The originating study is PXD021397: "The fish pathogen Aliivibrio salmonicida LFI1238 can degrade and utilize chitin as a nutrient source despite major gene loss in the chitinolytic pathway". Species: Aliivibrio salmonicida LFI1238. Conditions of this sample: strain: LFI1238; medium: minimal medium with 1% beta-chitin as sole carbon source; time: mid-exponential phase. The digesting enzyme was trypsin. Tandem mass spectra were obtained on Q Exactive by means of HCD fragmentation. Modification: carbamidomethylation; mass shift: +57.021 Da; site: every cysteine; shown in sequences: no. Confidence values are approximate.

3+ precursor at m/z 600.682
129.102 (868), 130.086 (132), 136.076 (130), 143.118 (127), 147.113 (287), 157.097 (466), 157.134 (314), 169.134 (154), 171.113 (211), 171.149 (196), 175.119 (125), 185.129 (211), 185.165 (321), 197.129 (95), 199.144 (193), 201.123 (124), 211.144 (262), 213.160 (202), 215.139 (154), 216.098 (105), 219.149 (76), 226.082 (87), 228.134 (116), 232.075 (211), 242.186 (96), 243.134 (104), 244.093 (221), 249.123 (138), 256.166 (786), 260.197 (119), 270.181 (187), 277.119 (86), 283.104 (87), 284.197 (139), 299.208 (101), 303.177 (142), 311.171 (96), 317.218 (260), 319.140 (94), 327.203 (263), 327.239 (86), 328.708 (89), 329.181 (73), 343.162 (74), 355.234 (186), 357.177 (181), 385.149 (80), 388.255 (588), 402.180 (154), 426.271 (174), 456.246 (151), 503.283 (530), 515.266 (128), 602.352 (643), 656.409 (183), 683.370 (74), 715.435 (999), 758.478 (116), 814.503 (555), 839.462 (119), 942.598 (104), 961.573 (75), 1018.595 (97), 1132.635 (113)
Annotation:
* 129.102 = a2
* 130.086 = y1-NH3
* 143.118 = int VA-CO
* 147.113 = y1
* 157.097 = b2
* 157.134 = int AI-CO
* 171.113 = int VA
* 171.149 = int VV-CO
* 185.129 = int AI
* 185.165 = int VL-CO
* 199.144 = int VV
* 213.160 = int VL
* 215.139 = int IE-CO
* 216.098 = int EN-CO
* 226.082 = int EN-H2O
* 242.186 = y2-H2O
* 243.134 = int IE
* 244.093 = int EN
* 256.166 = b3
* 260.197 = y2
* 270.181 = int VVA
* 284.197 = int VAI
* 299.208 = y3-H2O
* 317.218 = y3
* 319.140 = int NGF
* 327.239 = a4
* 343.162 = int VDAG
* 355.234 = b4
* 357.177 = int IEN
* 388.255 = y4
* 426.271 = b5
* 503.283 = y5
* 602.352 = y6
* 715.435 = y7
* 814.503 = y8
* 839.462 = b9
* 961.573 = y9
* 1018.595 = y10
* 1132.635 = y11
Proposed peptide: GVVVAIENGFVLVDAGLK
How sure: 0.99
Modifications: none
Chemical formula: C83H138N20O24
Calculated monoisotopic mass: 1799.0193 Da
Share of listed intensity explained: 76%
Bonds covered: 15 of 17
Protein: 30S ribosomal protein S1 (rpsA, B6EIY0)
Neutral mass: 1799.024 Da
Order taken from the database: G1-V2, I6-E7
Looks chimeric with: ACIGIITNPVNTTVAIAAEVLKK/4 at m/z 599.85, with b2 232.075, b4 402.180, b5 515.266, y7 758.478, y9 942.598